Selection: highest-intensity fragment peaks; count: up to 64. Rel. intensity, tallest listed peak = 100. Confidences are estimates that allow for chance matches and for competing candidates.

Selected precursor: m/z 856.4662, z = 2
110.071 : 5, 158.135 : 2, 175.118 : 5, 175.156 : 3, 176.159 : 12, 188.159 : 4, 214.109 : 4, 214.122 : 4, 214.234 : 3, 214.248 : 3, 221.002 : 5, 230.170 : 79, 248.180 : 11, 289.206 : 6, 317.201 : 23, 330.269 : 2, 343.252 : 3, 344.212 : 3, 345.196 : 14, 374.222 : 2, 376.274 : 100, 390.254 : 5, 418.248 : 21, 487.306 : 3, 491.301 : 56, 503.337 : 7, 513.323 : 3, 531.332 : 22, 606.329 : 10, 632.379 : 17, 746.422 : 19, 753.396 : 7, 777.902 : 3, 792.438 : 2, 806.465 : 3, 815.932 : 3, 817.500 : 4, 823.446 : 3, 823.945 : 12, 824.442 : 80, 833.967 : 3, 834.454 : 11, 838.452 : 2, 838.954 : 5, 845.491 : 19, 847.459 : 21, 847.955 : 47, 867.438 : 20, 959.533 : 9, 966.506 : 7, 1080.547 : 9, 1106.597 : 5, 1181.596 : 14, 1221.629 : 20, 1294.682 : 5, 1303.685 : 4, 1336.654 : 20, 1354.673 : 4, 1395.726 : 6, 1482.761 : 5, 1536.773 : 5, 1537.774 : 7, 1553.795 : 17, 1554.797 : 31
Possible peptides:
1) [+229.1629]-STLTNVNFDDK[+229.1629] - 0.99
Mods: a TMT 6/10/11-plex tag on the N-terminus and a TMT 6/10/11-plex tag on K11
Chemical formula: C69[13C]8H124N16[15N]2O25
Calculated mass: 1710.9194 Da
Precursor mass error: -0.9 ppm
Matched intensity: 67%
Observed mass: 1710.918 Da
Interpreted peaks: 230.170 (cleaved tag), 289.206 (a1), 317.201 (b1), 376.274 (y1), 390.254 (a2), 418.248 (b2), 491.301 (y2), 503.337 (a3), 513.323 (b3-H2O), 531.332 (b3), 606.329 (y3), 632.379 (b4), 746.422 (b5), 753.396 (y4), 817.500 (a6), 845.491 (b6), 847.459 (prec-H2O^2), 847.955 (prec-NH3^2), 867.438 (y5), 959.533 (b7), 966.506 (y6), 1080.547 (y7), 1106.597 (b8), 1181.596 (y8), 1221.629 (b9), 1294.682 (y9), 1336.654 (b10), 1395.726 (y10)

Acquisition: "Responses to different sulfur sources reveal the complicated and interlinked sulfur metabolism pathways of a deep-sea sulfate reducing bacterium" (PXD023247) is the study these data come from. Taxon: Oceanidesulfovibrio marinus. Conditions of this sample: run type: fraction series; strain: CS1; material: cells. Proteins were subjected to digestion with trypsin. The spectra come from Q Exactive Plus, and fragmentation was by HCD.